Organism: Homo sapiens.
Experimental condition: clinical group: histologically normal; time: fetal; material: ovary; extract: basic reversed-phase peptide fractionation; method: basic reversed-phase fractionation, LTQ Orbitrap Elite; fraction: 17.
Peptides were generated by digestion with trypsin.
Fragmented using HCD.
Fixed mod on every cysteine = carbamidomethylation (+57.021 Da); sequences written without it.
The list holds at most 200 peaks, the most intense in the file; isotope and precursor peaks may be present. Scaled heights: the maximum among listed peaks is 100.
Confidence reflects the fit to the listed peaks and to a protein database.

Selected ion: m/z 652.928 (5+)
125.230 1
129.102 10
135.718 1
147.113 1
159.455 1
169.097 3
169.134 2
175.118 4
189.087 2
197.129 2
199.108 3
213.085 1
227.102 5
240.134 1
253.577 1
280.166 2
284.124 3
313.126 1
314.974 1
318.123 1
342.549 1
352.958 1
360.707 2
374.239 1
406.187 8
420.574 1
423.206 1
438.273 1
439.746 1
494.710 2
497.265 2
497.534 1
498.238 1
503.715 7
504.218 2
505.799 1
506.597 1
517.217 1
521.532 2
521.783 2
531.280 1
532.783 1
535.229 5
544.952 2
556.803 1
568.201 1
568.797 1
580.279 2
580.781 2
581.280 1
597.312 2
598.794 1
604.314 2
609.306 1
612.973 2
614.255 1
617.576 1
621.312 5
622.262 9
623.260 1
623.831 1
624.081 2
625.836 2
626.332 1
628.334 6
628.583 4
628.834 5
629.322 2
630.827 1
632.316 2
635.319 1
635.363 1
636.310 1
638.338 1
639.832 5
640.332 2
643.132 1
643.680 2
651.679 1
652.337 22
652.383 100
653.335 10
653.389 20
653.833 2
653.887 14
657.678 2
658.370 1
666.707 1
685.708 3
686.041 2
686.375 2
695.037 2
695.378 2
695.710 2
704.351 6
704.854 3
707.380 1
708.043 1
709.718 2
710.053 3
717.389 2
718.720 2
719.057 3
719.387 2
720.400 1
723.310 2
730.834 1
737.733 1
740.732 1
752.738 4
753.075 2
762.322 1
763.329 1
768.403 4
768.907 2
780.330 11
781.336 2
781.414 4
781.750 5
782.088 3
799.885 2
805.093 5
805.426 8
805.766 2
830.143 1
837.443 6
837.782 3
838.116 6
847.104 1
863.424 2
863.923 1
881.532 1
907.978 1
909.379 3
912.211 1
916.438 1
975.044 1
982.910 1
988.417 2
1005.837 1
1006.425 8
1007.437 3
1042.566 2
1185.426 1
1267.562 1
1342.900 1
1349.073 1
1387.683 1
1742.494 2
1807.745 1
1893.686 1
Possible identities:
- VDIHRKENSGAAEKPVTIHATPEGTSEACR [99%]
Modified residues: only the fixed ones | Elemental formula: C135H222N44O48S | Share of listed intensity explained: 24% | Organism: Homo sapiens | Observed mass: 3259.604 Da | Residues the ladder does not order: V1-E7, N8-G10, V16-H19, A28-C29
Annotation:
y1	175.118
int PEG	284.124
y2-NH3	318.123
y3	406.187
b7 2+	439.746
y9-H2O 2+	494.710
y9 2+	503.715
y9 2+ M+1	504.218
y4-H2O	517.217
b9-H2O 2+	531.280
y4	535.229
b15 3+	544.952
b10 2+	568.797
b11 2+	604.314
y5	622.262
y5 M+1	623.260
b12-H2O 2+	630.827
b12 2+	639.832
b12 2+ M+1	640.332
b19 3+	695.037
b19 3+ M+1	695.378
b19 3+ M+2	695.710
b13 2+	704.351
b13 2+ M+1	704.854
b20 3+	718.720
b20 3+ M+1	719.057
b20 3+ M+2	719.387
y6	723.310
y7-H2O	762.322
b14 2+	768.403
b14 2+ M+1	768.907
y7	780.330
y7 M+1	781.336
y16 2+	863.424
y16 2+ M+1	863.923
b17-H2O 2+	907.978
y8	909.379
y9-H2O	988.417
y9	1006.425